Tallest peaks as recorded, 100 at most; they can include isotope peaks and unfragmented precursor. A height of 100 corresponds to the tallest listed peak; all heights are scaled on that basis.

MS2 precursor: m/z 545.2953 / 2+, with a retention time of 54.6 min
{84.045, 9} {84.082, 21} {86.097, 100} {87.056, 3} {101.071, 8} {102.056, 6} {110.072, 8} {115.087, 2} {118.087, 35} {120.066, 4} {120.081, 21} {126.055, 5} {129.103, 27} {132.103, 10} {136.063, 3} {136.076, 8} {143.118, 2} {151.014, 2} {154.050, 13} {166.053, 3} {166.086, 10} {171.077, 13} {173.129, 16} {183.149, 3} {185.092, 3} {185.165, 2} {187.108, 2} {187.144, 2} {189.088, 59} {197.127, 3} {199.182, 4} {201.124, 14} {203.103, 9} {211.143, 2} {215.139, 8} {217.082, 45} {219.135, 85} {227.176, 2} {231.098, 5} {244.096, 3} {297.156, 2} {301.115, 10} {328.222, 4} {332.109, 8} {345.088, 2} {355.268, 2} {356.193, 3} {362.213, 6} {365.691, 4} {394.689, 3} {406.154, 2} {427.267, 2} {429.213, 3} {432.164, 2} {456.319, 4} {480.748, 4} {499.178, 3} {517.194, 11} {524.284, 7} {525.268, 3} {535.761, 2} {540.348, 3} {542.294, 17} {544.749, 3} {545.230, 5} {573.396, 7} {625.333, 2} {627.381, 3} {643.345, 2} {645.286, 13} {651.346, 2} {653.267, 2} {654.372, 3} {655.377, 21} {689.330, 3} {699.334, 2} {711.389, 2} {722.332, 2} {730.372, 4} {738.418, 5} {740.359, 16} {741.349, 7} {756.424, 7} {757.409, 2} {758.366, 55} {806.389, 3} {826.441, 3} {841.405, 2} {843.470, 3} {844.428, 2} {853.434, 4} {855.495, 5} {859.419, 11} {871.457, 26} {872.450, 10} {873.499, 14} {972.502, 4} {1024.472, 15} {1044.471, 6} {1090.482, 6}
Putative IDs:
  SEDGQKLITV (99%)
Theoretical neutral mass: 1088.5714 Da | Mass error: +4.3 ppm | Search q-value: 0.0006 | Order not fixed by the main ion series: S1-E2, G4-Q5
Fragment assignments: 118.087 [y1], 219.135 [y2], 573.396 [y5], 873.499 [y8], 217.082 [b2], 332.109 [b3], 517.194 [b5], 645.286 [b6], 758.366 [b7], 871.457 [b8], 972.502 [b9], 201.124 [y2-H2O], 855.495 [y8-H2O], 499.178 [b5-H2O], 740.359 [b7-H2O], 741.349 [b7-NH3], 853.434 [b8-H2O], 189.088 [a2], 730.372 [a7], 187.144 [internal IT-CO], 197.127 [internal IT-H2O], 199.182 [internal LI-CO], 215.139 [internal IT], 227.176 [internal LI], 301.115 [internal DGQ], 328.222 [internal LIT], 427.267 [internal GQKL], 429.213 [internal DGQK], 456.319 [internal KLIT], 84.045 [E-H2O immonium], 84.082 [K-NH3 immonium], 86.097 [L/I immonium], 101.071 [Q immonium], 102.056 [E immonium]

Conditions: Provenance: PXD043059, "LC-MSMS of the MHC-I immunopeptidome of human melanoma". Organism of origin: Homo sapiens. Sample conditions: extract: MHC class I immunoprecipitated peptides. The analysis was done without digesting the sample with a protease. Source instrument: orbitrap.